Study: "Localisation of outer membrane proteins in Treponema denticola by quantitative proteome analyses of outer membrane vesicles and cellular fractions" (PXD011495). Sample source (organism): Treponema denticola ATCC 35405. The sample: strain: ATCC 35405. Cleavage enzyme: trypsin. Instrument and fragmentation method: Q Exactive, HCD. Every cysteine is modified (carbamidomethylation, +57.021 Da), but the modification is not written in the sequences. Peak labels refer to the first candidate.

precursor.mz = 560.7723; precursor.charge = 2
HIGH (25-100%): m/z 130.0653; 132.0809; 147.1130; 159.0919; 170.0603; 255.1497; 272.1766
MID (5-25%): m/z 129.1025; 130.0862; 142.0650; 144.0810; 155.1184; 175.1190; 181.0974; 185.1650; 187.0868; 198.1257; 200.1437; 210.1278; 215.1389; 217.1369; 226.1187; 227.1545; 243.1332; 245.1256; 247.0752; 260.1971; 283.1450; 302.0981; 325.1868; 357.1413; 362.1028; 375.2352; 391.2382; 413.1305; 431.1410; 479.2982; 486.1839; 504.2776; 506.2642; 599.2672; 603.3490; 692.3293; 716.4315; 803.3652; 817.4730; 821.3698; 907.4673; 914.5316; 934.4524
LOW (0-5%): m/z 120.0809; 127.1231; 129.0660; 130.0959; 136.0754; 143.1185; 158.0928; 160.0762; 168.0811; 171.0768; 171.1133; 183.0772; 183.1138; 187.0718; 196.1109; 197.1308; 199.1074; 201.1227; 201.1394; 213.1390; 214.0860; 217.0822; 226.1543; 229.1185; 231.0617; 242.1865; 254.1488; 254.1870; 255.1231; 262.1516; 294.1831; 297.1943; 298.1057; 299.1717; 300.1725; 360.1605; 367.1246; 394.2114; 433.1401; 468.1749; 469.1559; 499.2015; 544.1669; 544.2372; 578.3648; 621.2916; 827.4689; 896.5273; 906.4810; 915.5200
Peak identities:
- y1-18, 129.1025
- y1-17, 130.0862
- y1, 147.1130
- W immonium, 159.0919
- y2-18, 242.1865
- y4-17^2, 245.1256
- y2, 260.1971
- a2, 272.1766
- b2, 300.1725
- internal-ADD, 302.0981
- internal-DML, 360.1605
- internal-DDM, 362.1028
- y3, 391.2382
- internal-EADD, 431.1410
- internal-ADDM, 433.1401
- y4, 506.2642
- y5, 621.2916
- y6, 692.3293
- y7-18, 803.3652
- y7, 821.3698
- y8, 934.4524
Peptide call: WLEADDMLK, probability 99%
Mods: none
Chemical formula: C50H77N11O16S
Calculated monoisotopic mass: 1119.5270 Da
Explained intensity: 36%
Backbone bonds with an ion: 8 of 8
Protein: Lipoprotein, putative (TDE_2147, Q73KS0)
Residues: 96-104
Organism: Treponema denticola
Observed mass: 1119.530 Da
Residues whose order the peaks leave open: none